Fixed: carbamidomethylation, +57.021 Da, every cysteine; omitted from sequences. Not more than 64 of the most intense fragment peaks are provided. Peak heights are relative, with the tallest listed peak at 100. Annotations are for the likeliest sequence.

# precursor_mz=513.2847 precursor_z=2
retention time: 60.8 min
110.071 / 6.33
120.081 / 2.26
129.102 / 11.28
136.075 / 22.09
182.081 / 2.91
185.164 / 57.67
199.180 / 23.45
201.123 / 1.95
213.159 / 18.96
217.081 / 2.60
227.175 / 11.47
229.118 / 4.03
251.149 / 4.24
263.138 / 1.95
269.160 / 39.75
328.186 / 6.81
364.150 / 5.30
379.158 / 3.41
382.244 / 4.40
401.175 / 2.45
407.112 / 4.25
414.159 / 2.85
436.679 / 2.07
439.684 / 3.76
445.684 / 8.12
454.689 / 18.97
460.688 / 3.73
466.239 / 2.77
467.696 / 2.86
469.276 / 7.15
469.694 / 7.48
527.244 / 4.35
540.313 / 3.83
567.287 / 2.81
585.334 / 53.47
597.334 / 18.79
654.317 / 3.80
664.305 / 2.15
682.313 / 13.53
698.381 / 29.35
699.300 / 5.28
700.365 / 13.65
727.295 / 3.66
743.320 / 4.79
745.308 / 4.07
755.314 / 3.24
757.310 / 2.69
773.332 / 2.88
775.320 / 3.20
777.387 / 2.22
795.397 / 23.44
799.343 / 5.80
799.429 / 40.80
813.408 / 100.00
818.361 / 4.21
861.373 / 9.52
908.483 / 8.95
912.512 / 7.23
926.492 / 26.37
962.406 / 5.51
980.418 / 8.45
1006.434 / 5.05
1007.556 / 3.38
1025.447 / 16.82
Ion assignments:
| m/z | ion |
|---|---|
| 813.408 | y8 |
| 185.164 | a2 |
| 269.160 | y2 |
| 698.381 | y7 |
| 926.492 | y9 |
| 795.397 | y8-H2O |
| 213.159 | b2 |
| 597.334 | y6 |
| 908.483 | y9-H2O |
| 469.276 | y4 |
| 328.186 | b3 |
| 110.071 | immonium H |
| 382.244 | y3 |
| 251.149 | y2-H2O |
| 229.118 | internal LD |
| 540.313 | y5 |
| 217.081 | internal DT |
| 201.123 | internal SI |
Proposed peptide: VLDTGASIHL
Confidence in the match: 99%
Elemental formula: C45H76N12O15; Calculated mass: 1024.5553 Da; Precursor mass error: -0.5 ppm; Precursor neutral mass: 1024.555 Da; Order not shown by the fragments: H9-L10

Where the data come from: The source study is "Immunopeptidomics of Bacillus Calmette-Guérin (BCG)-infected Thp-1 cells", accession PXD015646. The study looks for mycobacterial peptides presented by HLA molecules on THP-1 macrophages infected with BCG, to find new tuberculosis vaccine antigens. HLA class I (W6/32) peptides were eluted from infected cells under several conditions (live or heat-killed BCG, with or without IFN-gamma plus anti-IL10, harvested at 1 or 7 days). Each sample was split into two HPLC fraction pools. Sample conditions: organism: Homo sapiens infected with Mycobacterium bovis BCG; strain: THP-1; material: macrophage-like cells (PMA-differentiated); treatment: infection with BCG-GFP; extract: HLA class I-bound peptides (W6/32 immunoprecipitation); fraction: pooled odd HPLC fractions. Take into account that no protease digestion was applied to these peptides. Source instrument: Orbitrap Fusion Lumos.